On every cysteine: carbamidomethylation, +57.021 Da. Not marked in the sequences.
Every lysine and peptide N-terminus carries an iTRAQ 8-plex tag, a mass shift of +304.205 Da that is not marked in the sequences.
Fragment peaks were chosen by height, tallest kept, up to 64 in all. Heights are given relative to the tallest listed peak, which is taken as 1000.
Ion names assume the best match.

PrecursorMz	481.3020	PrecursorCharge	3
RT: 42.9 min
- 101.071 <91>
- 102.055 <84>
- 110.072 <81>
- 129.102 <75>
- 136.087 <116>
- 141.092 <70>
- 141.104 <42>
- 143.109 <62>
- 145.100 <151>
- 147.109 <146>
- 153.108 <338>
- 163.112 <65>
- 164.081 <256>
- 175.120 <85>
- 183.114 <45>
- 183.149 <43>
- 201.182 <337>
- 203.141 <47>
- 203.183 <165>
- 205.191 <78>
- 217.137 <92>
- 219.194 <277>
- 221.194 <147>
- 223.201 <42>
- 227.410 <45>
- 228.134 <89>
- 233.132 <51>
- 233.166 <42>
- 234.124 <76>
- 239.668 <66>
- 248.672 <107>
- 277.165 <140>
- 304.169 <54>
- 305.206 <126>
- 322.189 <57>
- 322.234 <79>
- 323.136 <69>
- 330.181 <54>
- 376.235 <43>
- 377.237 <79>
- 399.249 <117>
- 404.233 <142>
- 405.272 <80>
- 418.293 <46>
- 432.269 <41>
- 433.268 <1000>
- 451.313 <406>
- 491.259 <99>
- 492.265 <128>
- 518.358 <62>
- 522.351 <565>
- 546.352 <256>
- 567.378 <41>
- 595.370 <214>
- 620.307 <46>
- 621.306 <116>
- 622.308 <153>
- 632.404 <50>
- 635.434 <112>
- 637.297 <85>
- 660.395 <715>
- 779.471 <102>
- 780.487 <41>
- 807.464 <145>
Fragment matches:
101.071  immonium Q
405.272  a(1)
433.268  b(1)
451.313  y(1)
518.358  a(2)
522.351  y(2)
546.352  b(2)
632.404  a(3)
635.434  y(3)
660.395  b(3)
779.471  a(4)
807.464  b(4)
Suggested sequence: QLNFLAK - 99%
Modified residues: only the fixed ones
Formula: C53[13C]14H112N16[15N]2O16
Monoisotopic mass: 1440.8914 Da
Explained intensity: 40%
Backbone bonds with an ion: 6 of 6
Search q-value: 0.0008
Protein match: Scaffold protein ILK (ILK, A0A8C2RIQ7)
Organism: Capra hircus
Neutral mass: 1440.884 Da
Stretches of unproven order: none

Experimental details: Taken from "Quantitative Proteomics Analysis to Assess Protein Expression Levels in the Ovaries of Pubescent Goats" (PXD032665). Organism(s): Capra hircus. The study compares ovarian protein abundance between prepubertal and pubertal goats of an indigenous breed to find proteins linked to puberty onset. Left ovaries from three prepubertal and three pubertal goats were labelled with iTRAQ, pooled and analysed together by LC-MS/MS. Sample conditions: strain: Anhui white goat; material: ovary; itraq mix: prepubertal and pubertal ovaries. Digestion was done with trypsin. The spectra were recorded on Q Exactive HF.